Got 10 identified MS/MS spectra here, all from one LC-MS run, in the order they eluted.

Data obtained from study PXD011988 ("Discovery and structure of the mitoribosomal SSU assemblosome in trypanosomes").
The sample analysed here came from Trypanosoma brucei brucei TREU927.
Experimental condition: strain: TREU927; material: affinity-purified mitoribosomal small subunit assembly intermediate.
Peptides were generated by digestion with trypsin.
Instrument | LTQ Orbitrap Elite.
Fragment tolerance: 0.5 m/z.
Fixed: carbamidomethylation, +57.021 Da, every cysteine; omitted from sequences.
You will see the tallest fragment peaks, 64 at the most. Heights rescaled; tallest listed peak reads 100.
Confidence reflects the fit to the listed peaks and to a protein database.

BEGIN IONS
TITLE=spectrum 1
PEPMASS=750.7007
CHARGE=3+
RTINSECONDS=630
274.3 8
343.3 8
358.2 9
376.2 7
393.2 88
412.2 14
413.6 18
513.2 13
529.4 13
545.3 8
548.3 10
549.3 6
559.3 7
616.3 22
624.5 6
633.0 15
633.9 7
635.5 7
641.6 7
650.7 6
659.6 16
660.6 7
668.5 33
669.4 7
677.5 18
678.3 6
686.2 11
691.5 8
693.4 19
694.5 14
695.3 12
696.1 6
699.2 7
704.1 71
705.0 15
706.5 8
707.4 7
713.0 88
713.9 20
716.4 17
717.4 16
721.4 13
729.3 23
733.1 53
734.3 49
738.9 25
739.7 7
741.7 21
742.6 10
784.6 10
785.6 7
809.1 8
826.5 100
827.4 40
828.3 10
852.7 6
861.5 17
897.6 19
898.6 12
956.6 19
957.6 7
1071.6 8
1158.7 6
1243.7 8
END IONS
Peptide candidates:
  QQLQHSTGGGSGGSAAPLSPEQR [90%]
Mods: none; Formula: C91H148N32O35; Monoisotopic mass: 2249.0785 Da; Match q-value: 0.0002; Species: Trypanosoma brucei
Assigned peaks:
826.5	y7
713.0	b16²⁺
704.1	b16-H2O²⁺
827.4	y7 13C
668.5	b15-H2O²⁺
729.3	y6
616.3	y5
897.6	y8
861.5	b19²⁺
633.0	b14-H2O²⁺
412.2	b7²⁺
529.4	y4
898.6	y8 13C
686.2	y15²⁺
635.5	b5

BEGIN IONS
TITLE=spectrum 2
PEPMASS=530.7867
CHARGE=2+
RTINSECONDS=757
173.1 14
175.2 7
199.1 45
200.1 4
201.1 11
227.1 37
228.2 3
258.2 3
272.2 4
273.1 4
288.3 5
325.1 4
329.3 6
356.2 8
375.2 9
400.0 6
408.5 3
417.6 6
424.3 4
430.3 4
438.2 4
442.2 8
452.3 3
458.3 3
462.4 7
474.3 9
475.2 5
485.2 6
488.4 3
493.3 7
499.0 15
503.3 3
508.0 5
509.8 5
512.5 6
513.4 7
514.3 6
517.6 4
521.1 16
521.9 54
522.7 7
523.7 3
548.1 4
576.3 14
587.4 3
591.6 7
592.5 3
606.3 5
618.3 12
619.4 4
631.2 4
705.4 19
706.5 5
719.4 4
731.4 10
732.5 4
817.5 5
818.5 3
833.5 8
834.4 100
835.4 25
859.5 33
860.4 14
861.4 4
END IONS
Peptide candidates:
  LIEENSSLR [99%]
Mods: none; Formula: C44H77N13O17; Monoisotopic mass: 1059.5560 Da; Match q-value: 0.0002; Species: Trypanosoma brucei
Assigned peaks:
834.4	y7
521.9	precursor-H2O²⁺
199.1	a2
227.1	b2
835.4	y7 13C
705.4	y6
576.3	y5
474.3	y8²⁺
375.2	y3
356.2	b3
175.2	y1
462.4	y4
485.2	b4
706.5	y6 13C
288.3	y2
817.5	y7-NH3
818.5	y7-NH3 13C

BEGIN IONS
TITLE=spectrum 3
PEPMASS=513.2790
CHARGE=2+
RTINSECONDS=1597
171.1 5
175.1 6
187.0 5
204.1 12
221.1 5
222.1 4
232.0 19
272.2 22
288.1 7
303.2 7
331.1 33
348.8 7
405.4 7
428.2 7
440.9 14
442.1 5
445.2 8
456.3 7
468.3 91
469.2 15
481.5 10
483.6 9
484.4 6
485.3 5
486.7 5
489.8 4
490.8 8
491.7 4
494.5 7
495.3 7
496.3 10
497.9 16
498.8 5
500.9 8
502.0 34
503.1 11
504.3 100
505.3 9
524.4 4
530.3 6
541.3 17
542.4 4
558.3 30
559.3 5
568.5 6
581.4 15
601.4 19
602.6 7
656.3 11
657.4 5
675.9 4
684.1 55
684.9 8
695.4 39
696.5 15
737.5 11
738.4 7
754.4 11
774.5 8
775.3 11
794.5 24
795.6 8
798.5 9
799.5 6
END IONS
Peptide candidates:
  CAVNLPVPR [99%]
Mods: only the fixed ones; Formula: C44H76N14O12S; Monoisotopic mass: 1024.5488 Da; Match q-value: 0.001; Species: Trypanosoma brucei
Assigned peaks:
504.3	precursor-H2O²⁺
468.3	y4
695.4	y6
331.1	b3
558.3	b5
794.5	y7
272.2	y2
232.0	b2
541.3	b5-NH3
581.4	y5
696.5	y6 13C
469.2	y4 13C
204.1	a2
737.5	b7-NH3
754.4	b7
445.2	b4
795.6	y7 13C
303.2	a3
428.2	b4-NH3
175.1	y1
559.3	b5 13C
542.4	b5-NH3 13C

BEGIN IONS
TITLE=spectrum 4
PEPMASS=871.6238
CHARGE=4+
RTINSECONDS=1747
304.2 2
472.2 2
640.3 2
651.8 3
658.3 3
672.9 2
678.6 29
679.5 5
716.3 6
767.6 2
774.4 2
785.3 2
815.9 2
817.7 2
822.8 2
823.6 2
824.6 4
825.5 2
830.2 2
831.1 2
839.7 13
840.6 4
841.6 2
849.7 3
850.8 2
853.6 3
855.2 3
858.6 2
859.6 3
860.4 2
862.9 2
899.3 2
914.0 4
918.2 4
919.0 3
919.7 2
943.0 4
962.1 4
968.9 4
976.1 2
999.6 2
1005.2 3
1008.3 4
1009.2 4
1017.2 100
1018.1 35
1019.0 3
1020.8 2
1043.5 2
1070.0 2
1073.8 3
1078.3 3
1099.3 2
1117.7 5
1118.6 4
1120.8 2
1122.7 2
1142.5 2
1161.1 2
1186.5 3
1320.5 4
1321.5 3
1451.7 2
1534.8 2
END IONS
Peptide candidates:
  MGPADSVSGCDSSSLPNNCGNYHLVTKDDEEK [90%]
Mods: only the fixed ones; Formula: C140H219N41O57S3; Monoisotopic mass: 3482.4661 Da; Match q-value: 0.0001; Species: Trypanosoma brucei
Assigned peaks:
1017.2	y17²⁺
678.6	y17³⁺
1320.5	b14-H2O
1321.5	b14-H2O 13C
658.3	b7
1073.8	y18²⁺
1451.7	b15
472.2	b5

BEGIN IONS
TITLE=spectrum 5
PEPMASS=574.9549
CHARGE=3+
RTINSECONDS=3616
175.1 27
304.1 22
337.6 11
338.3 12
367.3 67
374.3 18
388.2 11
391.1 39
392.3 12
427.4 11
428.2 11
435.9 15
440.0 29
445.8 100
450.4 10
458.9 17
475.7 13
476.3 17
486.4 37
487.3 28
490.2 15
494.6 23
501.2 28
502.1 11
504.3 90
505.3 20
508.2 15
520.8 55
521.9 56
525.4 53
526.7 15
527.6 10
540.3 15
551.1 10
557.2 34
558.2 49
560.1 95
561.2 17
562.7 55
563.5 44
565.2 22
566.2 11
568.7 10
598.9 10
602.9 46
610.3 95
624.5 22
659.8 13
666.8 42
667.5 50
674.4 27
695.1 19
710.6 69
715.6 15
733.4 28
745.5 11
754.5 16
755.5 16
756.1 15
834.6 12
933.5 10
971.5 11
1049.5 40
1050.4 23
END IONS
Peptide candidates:
  TNFLQQDMAVALSER [99%]
Mods: none; Formula: C73H119N21O25S; Monoisotopic mass: 1721.8407 Da; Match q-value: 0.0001; Species: Trypanosoma brucei
Assigned peaks:
610.3	b11²⁺
560.1	y10²⁺
504.3	y4
710.6	b13²⁺
525.4	b9²⁺
666.8	b12²⁺
1049.5	b9
391.1	y3
175.1	y1
674.4	y6
1050.4	b9 13C
624.5	y11²⁺
304.1	y2
505.3	y4 13C
476.3	b4
754.5	y13²⁺
490.2	b8²⁺
392.3	y3 13C
745.5	y7 or y13-H2O²⁺

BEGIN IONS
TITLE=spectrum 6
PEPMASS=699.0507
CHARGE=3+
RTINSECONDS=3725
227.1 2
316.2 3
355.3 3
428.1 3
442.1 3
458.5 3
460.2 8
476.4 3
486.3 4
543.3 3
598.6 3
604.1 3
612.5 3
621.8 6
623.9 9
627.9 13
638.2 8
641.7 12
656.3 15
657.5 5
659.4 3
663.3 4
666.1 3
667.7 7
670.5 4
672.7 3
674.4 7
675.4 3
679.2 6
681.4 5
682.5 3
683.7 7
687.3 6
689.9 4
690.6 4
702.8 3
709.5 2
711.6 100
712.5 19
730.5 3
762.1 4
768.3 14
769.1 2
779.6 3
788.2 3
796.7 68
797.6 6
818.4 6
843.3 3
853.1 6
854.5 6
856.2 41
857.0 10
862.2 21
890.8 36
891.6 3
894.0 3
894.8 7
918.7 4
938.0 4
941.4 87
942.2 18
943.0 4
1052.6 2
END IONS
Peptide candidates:
  TITGMGLPPGLTLIAGGGFHGK [90%]
Mods: none; Formula: C95H155N25O26S; Monoisotopic mass: 2094.1296 Da; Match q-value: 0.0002; Species: Trypanosoma brucei
Assigned peaks:
711.6	y15²⁺
941.4	y20²⁺
796.7	y17²⁺
890.8	y19²⁺
862.2	y18²⁺
656.3	b7-H2O
768.3	y16²⁺
627.9	y20³⁺
657.5	b7-H2O 13C
316.2	b3
659.4	y7

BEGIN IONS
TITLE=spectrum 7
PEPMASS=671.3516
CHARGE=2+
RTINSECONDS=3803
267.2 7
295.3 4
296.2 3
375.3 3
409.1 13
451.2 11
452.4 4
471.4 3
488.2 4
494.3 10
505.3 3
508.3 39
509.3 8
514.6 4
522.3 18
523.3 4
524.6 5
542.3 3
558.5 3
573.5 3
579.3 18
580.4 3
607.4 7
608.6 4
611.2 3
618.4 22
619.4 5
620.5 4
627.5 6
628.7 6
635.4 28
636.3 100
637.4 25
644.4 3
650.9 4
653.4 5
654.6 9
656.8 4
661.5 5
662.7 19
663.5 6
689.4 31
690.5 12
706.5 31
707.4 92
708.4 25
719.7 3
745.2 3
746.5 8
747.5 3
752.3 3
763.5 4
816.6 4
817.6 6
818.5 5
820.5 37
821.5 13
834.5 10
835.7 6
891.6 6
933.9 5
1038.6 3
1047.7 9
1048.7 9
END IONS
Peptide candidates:
  FFNLLAGAGFER [99%]
Mods: none; Formula: C64H92N16O16; Monoisotopic mass: 1340.6877 Da; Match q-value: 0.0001; Species: Trypanosoma brucei
Assigned peaks:
636.3	y6
707.4	y7
508.3	y4
820.5	y8
706.5	b6
689.4	b6-NH3
635.4	b5
637.4	y6 13C
708.4	y7 13C
618.4	b5-NH3 or y6-H2O
662.7	precursor-H2O²⁺
522.3	b4
579.3	y5
409.1	b3
821.5	y8 13C
690.5	b6-NH3 13C
451.2	y3
494.3	a4
834.5	b8
1047.7	y10
509.3	y4 13C
746.5	b7-NH3
607.4	a5
267.2	a2
891.6	b9
835.7	b8 13C
452.4	y3 13C
523.3	b4 13C
763.5	b7
295.3	b2
580.4	y5 13C
747.5	b7-NH3 13C
1038.6	b10
505.3	b4-NH3

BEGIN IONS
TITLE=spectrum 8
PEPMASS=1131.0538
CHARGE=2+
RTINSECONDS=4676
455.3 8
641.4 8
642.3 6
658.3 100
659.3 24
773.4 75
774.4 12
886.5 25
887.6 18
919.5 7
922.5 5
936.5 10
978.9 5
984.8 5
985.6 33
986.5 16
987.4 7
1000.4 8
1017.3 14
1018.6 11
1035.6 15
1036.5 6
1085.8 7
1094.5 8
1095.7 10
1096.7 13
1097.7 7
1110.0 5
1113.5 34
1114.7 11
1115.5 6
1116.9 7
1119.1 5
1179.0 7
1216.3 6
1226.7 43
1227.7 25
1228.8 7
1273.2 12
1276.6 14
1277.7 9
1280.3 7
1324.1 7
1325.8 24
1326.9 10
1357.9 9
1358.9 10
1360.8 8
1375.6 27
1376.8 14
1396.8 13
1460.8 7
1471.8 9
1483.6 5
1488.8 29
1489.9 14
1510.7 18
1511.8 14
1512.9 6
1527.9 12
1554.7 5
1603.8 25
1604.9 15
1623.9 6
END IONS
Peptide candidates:
  YTEDEINAVLQVLDPNNEGK [99%]
Mods: none; Formula: C97H153N25O37; Monoisotopic mass: 2260.0859 Da; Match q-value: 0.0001; Species: Trypanosoma brucei
Assigned peaks:
658.3	y6
773.4	y7
1226.7	y11
1113.5	y10
985.6	y9
1488.8	b13
1375.6	b12
886.5	y8
1227.7	y11 13C
1603.8	b14
659.3	y6 13C
1325.8	y12
1510.7	y14
887.6	y8 13C
986.5	y9 13C
1035.6	b9
1604.9	b14 13C
1017.3	b9-H2O
1489.9	b13 13C
1511.8	y14 13C
1276.6	b11
1396.8	y13
774.4	y7 13C
1114.7	y10 13C
936.5	b8
1326.9	y12 13C
1277.7	b11 13C
1471.8	b13-NH3
641.4	y6-NH3
919.5	b8-NH3
1460.8	a13
1036.5	b9 13C
1623.9	y15

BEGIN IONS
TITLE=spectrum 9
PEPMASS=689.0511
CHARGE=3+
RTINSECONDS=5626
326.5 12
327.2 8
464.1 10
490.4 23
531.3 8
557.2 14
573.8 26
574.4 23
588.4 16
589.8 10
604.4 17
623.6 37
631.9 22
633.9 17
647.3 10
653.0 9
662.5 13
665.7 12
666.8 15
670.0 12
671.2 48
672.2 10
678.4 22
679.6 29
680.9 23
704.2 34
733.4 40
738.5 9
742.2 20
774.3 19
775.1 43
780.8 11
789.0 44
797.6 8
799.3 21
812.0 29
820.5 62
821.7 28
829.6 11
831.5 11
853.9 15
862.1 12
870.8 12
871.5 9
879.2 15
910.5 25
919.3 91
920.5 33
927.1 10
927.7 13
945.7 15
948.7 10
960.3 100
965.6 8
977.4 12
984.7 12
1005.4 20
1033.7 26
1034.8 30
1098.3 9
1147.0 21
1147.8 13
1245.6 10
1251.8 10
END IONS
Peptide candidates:
  VLLFGEFNLIVSENPFVK [99%]
Mods: none; Formula: C100H153N21O26; Monoisotopic mass: 2064.1296 Da; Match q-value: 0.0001; Species: Trypanosoma brucei
Assigned peaks:
960.3	b17²⁺
919.3	y8
820.5	y7
733.4	y6
623.6	b11²⁺
704.2	y12²⁺
821.7	y7 13C
573.8	b10²⁺ or y10²⁺
1033.7	b9
910.5	b16²⁺
490.4	y4
604.4	y5
666.8	b12²⁺
870.8	y15²⁺
927.1	y16²⁺

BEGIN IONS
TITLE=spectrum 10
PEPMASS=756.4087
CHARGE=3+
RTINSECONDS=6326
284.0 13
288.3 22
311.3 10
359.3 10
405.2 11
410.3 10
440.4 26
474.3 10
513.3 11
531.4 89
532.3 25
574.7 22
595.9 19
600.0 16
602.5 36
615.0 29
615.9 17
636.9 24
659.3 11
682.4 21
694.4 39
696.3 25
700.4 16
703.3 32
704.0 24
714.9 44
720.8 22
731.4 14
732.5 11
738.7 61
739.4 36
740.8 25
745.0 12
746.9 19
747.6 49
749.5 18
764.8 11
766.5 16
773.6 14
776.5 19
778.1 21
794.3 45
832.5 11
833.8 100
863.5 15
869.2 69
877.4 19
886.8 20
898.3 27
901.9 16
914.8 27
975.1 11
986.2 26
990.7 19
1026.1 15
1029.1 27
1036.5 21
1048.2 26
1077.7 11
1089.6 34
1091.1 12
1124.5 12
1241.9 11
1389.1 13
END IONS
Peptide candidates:
  YPGLAEFVVLTGASLFAGDALR [99%]
Mods: none; Formula: C106H163N25O30; Monoisotopic mass: 2266.1998 Da; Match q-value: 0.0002; Species: Trypanosoma brucei
Assigned peaks:
833.8	b16²⁺
531.4	y5
869.2	b17²⁺
694.4	b14-H2O²⁺
602.5	y6
1089.6	b10
703.3	b14²⁺
532.3	y5 13C
696.3	y14²⁺
288.3	y2
595.9	b11²⁺
877.4	b8
990.7	b20²⁺
749.5	y7
731.4	y7-H2O
513.3	y5-H2O
1077.7	y11
359.3	y3
474.3	y4